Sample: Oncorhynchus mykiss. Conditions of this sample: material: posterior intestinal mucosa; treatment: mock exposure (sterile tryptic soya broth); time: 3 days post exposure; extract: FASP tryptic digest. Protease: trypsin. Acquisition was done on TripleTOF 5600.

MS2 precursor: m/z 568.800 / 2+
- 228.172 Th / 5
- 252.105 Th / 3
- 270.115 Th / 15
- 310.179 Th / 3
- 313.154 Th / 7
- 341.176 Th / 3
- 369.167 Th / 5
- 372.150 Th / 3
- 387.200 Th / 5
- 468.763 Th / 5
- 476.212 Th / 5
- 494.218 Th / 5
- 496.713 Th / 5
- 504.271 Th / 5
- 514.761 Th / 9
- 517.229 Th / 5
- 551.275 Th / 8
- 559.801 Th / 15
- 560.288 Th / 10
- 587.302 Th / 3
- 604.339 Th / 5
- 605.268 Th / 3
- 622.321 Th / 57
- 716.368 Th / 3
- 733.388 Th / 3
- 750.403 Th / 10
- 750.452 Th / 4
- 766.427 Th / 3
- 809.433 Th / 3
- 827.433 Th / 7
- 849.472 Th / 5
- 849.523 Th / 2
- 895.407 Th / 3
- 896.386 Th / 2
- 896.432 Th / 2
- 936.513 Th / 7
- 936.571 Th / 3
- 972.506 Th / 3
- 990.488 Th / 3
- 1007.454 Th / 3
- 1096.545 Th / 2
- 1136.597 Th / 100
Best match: EASVKPSQYK
Certainty: 0.99
Runners-up: none
Mods: none; Formula: C50H81N13O17; Intensity explained: 66%; Neutral mass: 1135.585 Da; Order not shown by the fragments: P6-Q8
Peaks accounted for: [(310.18, "y2"), (341.18, "b7-H2O(2+)"), (468.76, "y8(2+)"), (476.21, "internal-PSQY"), (504.27, "y9(2+)"), (559.80, "precursor-H2O(2+)"), (560.29, "precursor-NH3(2+)"), (622.32, "y5"), (733.39, "y6-NH3"), (750.40, "y6"), (827.43, "b8"), (849.47, "y7"), (936.51, "y8"), (990.49, "b9"), (1136.60, "precursor")]